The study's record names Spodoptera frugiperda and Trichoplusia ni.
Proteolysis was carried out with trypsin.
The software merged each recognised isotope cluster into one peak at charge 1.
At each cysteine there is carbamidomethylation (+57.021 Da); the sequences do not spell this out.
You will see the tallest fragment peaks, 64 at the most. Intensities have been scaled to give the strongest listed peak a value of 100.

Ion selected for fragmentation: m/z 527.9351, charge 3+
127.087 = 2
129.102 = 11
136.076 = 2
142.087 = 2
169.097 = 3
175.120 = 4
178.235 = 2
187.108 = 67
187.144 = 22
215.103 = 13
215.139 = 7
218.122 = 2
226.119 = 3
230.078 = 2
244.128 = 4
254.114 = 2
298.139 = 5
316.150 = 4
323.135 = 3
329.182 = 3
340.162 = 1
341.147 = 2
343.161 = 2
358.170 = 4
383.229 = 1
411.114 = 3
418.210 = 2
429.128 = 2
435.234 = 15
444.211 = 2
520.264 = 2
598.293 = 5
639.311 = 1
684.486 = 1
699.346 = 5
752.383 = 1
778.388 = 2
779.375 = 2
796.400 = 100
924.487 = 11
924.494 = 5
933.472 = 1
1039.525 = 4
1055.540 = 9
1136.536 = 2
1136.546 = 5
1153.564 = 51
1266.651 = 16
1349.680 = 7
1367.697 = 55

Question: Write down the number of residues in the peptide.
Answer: Number of residues: 13.

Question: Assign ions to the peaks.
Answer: 136.076 -> imm Y; 175.120 -> y1+; 187.108 -> a2+; 187.144 -> internal TI-CO; 215.103 -> b2+; 215.139 -> internal TI; 218.122 -> y3++; 230.078 -> internal ND; 244.128 -> internal DK; 298.139 -> b3-H2O+; 316.150 -> b3+; 329.182 -> internal TIN; 343.161 -> internal IND; 358.170 -> internal NDK; 418.210 -> y3-NH3+; 435.234 -> y3+; 444.211 -> internal TIND; 520.264 -> y8++; 598.293 -> y4+; 699.346 -> y5+; 778.388 -> y6-H2O+; 779.375 -> y6-NH3+; 796.400 -> y6+; 924.494 -> y7+; 1039.525 -> y8+; 1136.536 -> y9-NH3+; 1153.564 -> y9+; 1266.651 -> y10+; 1349.680 -> y11-H2O+; 1367.697 -> y11+

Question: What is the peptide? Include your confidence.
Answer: DVTINDKPTYPYR
Estimated probability: 0.99

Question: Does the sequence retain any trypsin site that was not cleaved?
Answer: None.